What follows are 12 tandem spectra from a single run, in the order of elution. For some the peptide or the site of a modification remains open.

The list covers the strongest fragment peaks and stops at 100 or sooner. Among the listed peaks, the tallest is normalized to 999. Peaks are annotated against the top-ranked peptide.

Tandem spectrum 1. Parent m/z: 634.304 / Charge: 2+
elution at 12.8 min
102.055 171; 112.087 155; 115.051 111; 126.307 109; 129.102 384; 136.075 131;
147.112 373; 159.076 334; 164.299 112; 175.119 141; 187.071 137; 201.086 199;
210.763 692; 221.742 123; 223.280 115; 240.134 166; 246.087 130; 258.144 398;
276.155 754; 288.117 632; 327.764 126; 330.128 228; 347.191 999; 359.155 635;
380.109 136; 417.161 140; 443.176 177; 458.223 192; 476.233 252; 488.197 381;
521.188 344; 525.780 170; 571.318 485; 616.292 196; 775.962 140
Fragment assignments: 147.11: y1 | 276.16: y2 | 159.08: b2 | 288.12: b3 | 129.10: y1-H2O | 258.14: y2-H2O | 102.06: E immonium
Sequence: TGEC(cam)IVQGFEK 0.40

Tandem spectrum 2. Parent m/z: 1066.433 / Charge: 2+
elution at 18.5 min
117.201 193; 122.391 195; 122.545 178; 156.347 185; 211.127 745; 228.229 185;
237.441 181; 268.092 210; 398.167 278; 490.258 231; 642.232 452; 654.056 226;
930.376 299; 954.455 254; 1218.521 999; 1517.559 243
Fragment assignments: no ion series assigned
Sequence: no confident match

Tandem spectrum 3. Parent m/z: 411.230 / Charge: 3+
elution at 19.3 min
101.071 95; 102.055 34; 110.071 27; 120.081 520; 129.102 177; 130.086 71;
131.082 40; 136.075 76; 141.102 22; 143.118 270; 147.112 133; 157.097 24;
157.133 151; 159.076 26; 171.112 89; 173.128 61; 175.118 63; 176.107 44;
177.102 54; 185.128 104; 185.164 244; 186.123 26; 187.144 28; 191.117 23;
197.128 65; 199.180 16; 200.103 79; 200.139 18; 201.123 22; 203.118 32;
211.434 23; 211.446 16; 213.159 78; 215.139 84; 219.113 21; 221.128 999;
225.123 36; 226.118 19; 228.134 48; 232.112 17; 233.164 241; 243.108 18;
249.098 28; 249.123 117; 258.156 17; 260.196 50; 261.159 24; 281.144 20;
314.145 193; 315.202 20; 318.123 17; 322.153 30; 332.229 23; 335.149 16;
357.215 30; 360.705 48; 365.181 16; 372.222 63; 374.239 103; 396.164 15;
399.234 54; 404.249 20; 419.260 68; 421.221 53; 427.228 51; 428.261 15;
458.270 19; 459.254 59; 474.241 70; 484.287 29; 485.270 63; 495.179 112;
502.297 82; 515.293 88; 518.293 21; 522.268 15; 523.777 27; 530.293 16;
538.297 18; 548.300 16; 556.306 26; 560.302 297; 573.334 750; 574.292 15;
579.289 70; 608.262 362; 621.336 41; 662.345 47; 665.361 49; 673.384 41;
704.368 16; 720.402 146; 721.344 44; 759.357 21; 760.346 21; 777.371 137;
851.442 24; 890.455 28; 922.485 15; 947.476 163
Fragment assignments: no ion series assigned
Sequence: no confident match

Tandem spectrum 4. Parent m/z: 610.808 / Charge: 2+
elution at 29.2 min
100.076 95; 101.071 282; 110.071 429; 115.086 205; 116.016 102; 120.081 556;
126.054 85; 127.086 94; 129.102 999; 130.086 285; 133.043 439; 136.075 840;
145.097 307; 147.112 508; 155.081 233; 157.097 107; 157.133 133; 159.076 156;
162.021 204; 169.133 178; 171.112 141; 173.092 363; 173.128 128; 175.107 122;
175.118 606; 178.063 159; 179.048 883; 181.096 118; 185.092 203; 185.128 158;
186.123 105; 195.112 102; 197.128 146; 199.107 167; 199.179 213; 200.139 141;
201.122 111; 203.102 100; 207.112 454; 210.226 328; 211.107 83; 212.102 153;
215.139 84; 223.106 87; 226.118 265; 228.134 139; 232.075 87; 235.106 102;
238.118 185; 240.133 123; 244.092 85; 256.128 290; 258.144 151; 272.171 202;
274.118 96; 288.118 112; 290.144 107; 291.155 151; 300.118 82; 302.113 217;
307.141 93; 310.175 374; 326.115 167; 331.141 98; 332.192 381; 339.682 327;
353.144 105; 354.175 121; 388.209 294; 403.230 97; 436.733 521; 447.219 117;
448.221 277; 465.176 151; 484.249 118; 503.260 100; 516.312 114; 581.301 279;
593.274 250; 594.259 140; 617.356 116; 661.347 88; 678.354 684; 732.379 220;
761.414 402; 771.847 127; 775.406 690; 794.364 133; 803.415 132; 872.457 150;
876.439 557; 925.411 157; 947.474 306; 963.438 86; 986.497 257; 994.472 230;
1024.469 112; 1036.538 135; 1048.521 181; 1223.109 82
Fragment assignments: 175.12: y1 | 290.14: y2 | 403.23: y3 | 516.31: y4 | 617.36: y5 | 761.41: y7 | 876.44: y8 | 947.47: y9 | 1048.52: y10 | 173.09: b2 | 155.08: b2-H2O | 256.13: b3-H2O | 145.10: a2
Sequence: ATTADGSTILDR 0.99
Chemical formula: C49H85N15O21
Calculated mass: 1219.6044 Da
Looks chimeric with: SFGGPPPPPPDR, charge 2, m/z 610.80; its peaks: 235.11: b2 | 484.25: y4 | 581.30: y5 | 678.35: y6 | 775.41: y7 | 872.46: y8 | 986.50: y10

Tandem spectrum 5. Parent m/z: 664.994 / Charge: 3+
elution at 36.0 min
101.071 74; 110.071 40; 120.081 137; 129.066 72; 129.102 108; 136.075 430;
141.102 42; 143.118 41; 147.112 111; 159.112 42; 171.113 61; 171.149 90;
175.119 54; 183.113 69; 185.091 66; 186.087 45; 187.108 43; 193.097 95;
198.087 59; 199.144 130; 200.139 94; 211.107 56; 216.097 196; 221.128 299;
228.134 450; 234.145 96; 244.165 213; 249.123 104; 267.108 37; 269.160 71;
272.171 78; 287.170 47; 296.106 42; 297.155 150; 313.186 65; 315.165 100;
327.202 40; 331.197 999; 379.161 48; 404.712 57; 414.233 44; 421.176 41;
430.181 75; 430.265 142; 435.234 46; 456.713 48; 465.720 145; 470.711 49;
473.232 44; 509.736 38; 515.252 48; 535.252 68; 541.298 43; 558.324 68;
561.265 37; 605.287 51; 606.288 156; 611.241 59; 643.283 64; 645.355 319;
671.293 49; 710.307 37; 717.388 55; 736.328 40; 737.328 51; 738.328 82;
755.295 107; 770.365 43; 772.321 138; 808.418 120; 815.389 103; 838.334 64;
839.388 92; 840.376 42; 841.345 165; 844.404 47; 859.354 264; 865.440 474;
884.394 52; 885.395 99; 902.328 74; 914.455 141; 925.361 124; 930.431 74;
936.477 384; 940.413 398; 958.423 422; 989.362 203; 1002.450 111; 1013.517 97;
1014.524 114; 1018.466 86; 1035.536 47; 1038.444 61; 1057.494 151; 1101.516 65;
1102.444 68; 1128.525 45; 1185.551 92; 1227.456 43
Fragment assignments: no ion series assigned
Sequence: no peptide assigned

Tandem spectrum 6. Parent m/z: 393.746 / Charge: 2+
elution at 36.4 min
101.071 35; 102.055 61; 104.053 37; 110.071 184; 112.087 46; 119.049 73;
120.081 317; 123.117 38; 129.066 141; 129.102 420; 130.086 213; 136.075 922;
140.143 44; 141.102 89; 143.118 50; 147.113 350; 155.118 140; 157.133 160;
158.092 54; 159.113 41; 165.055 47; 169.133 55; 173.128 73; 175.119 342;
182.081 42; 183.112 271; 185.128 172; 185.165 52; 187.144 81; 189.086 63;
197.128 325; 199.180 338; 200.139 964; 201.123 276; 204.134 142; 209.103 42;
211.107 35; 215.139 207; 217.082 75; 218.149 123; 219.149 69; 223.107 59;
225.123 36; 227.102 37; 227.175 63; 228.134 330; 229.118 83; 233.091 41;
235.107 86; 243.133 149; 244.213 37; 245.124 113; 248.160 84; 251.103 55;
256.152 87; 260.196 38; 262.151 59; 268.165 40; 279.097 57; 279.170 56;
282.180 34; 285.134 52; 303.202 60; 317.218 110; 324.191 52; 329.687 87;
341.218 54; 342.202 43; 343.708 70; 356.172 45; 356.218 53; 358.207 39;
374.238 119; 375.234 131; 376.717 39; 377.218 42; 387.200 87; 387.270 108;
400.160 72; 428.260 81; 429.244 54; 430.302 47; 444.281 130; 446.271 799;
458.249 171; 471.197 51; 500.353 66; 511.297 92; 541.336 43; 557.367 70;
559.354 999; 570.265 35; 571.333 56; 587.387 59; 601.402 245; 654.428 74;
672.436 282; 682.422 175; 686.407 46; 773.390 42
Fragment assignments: 175.12: y1 | 262.15: y2 | 375.23: y3 | 446.27: y4 | 559.35: y5 | 672.44: y6 | 228.13: b2 | 341.22: b3 | 158.09: y1-NH3 | 245.12: y2-NH3 | 358.21: y3-NH3 | 428.26: y4-H2O | 429.24: y4-NH3 | 654.43: y6-H2O | 211.11: b2-NH3 | 324.19: b3-NH3 | 200.14: a2 | 112.09: R-NH3 immonium
Sequence: NLIALSR 0.95
Chemical formula: C34H63N11O10
Calculated mass: 785.4759 Da
Looks chimeric with: EIYDFHAVGK, charge 3, m/z 393.53; its peaks: 147.11: y1 | 204.13: y2 | 243.13: b2 | 303.20: y3 | 374.24: y4 | 511.30: y5 | 773.39: y7

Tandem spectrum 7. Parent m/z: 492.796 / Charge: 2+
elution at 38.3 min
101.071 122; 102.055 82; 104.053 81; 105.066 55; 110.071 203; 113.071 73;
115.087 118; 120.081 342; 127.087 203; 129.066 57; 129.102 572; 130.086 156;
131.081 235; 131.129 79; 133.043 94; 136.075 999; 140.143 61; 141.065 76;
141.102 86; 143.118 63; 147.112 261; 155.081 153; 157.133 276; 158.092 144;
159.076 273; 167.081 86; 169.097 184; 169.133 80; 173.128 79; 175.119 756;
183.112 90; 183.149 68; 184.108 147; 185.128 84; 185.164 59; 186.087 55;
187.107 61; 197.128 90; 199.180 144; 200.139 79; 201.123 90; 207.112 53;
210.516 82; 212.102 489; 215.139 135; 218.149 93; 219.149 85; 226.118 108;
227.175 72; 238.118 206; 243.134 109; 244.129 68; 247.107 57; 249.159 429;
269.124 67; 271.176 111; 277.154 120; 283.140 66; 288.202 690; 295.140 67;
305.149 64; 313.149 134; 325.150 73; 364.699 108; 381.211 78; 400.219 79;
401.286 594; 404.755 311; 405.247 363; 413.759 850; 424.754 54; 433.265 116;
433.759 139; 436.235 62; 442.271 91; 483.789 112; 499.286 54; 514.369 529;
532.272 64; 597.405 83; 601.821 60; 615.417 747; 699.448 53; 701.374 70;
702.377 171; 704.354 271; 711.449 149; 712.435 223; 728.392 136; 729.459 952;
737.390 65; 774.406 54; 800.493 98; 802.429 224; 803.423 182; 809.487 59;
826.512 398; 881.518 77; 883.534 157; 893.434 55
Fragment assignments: no ion series assigned
Sequence: no confident match

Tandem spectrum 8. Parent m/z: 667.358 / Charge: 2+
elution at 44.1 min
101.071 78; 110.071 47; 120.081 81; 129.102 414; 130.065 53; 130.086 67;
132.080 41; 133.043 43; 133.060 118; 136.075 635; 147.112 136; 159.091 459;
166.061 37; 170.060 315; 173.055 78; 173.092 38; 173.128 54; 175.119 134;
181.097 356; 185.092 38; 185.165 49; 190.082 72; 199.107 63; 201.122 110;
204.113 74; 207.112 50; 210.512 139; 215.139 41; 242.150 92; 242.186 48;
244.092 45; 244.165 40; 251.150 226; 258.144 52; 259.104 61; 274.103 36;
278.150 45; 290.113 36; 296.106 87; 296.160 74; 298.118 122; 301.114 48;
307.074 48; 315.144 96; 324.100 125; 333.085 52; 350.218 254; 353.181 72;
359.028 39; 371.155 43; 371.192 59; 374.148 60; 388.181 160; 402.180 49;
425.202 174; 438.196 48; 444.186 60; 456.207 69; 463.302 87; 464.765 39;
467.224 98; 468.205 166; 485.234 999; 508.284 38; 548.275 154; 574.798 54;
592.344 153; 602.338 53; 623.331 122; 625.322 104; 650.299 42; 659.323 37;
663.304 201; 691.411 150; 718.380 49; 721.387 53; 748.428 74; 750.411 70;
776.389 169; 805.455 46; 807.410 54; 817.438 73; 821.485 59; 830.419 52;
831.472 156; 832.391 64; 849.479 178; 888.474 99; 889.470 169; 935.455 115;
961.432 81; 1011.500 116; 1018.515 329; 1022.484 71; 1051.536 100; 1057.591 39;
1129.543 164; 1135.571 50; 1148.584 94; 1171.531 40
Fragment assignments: no ion series assigned
Sequence: unassigned

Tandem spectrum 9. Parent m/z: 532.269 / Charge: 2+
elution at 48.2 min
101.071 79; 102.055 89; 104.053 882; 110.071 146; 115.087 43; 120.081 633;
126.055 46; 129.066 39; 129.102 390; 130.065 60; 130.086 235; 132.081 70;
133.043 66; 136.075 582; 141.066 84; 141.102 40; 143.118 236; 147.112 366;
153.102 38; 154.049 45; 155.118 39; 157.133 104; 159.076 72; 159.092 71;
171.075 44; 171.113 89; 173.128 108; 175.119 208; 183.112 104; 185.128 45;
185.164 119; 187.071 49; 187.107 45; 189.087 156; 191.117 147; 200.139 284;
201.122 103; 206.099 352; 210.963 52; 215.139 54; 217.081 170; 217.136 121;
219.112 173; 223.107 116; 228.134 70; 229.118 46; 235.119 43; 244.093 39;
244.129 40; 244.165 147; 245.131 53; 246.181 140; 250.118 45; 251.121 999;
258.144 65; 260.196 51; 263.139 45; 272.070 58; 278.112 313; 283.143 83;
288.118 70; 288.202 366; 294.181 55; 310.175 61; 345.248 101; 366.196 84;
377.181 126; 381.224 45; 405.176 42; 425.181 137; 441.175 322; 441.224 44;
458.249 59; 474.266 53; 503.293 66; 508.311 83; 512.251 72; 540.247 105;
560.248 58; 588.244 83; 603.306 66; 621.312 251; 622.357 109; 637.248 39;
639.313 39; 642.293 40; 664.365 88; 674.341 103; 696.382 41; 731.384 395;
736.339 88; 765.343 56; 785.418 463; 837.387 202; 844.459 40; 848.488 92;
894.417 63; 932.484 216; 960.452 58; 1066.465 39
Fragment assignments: 147.11: y1 | 246.18: y2 | 345.25: y3 | 508.31: y4 | 622.36: y5 | 785.42: y6 | 932.48: y7 | 129.10: y1-H2O | 130.09: y1-NH3 | 251.12: a2 | 377.18: internal NYV | 425.18: internal FYN | 441.18: internal YNY | 540.25: internal YNYV | 588.24: internal FYNY | 104.05: M immonium | 120.08: F immonium | 136.08: Y immonium
Sequence: MFYNYVVK 0.99
Chemical formula: C52H74N10O12S
Calculated mass: 1062.5208 Da

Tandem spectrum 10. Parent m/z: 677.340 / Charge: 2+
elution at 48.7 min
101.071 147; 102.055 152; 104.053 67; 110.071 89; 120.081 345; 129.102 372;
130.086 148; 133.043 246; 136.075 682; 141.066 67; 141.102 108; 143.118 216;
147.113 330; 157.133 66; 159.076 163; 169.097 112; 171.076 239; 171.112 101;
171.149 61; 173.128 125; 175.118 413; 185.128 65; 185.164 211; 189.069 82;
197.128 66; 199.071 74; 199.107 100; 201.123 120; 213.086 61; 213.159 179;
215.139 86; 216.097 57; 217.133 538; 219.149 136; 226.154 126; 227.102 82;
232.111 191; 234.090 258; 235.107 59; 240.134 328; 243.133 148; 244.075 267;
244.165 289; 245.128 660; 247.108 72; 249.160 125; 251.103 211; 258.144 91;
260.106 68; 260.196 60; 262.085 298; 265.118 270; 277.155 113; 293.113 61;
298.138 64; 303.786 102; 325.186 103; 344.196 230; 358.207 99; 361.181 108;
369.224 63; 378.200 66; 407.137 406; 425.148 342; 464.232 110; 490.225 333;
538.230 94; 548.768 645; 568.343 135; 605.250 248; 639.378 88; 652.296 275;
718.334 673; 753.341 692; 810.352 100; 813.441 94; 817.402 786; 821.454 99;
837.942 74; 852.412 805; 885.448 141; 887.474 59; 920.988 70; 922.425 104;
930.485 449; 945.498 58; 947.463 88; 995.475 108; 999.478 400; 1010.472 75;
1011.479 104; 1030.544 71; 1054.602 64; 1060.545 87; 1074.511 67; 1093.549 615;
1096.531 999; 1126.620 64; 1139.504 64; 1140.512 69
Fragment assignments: no ion series assigned
Sequence: no confident match

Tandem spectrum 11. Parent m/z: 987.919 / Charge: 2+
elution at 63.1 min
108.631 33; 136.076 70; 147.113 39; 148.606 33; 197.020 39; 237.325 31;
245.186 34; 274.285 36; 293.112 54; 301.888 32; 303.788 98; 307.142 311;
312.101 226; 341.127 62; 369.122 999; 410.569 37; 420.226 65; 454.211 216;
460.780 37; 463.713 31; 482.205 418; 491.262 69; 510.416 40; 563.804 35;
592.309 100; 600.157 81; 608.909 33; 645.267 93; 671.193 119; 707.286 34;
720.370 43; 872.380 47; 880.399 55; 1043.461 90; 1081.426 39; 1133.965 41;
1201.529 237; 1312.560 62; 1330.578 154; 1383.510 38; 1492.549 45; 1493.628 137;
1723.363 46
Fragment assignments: no ion series assigned
Sequence: not identified

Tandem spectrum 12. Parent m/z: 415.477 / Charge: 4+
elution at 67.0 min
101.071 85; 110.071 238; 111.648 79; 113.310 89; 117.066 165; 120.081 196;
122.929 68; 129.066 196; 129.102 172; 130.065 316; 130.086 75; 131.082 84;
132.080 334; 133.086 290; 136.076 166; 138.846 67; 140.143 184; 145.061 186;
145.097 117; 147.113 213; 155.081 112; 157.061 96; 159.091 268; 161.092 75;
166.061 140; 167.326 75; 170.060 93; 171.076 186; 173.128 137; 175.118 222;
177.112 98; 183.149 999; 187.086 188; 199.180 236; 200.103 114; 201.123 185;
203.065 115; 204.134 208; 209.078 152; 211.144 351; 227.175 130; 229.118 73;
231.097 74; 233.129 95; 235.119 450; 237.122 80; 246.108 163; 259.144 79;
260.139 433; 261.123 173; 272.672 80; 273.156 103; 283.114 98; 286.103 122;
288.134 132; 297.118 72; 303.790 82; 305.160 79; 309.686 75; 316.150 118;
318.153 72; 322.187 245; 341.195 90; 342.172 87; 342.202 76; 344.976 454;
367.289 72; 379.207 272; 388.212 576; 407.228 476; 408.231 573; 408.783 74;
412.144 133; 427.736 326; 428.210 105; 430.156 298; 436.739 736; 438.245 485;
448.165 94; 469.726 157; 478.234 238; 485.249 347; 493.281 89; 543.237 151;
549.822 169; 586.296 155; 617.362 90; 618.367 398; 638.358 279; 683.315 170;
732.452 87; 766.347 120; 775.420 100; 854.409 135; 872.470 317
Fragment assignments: 147.11: y1 | 204.13: y2 | 131.08: y3 2+ | 617.36: y6 | 227.18: b2 | 342.20: b3 | 129.10: y1-H2O | 130.09: y1-NH3 | 199.18: a2 | 120.08: F immonium
Sequence: ILDDEPFLVEKVGGK 0.55

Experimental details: Taxon: Actinia fragacea. Recorded for this sample: material: nematocysts; extract: SDT buffer protein extract, trypsin digest. Cleavage enzyme: trypsin. Run on Q Exactive HF.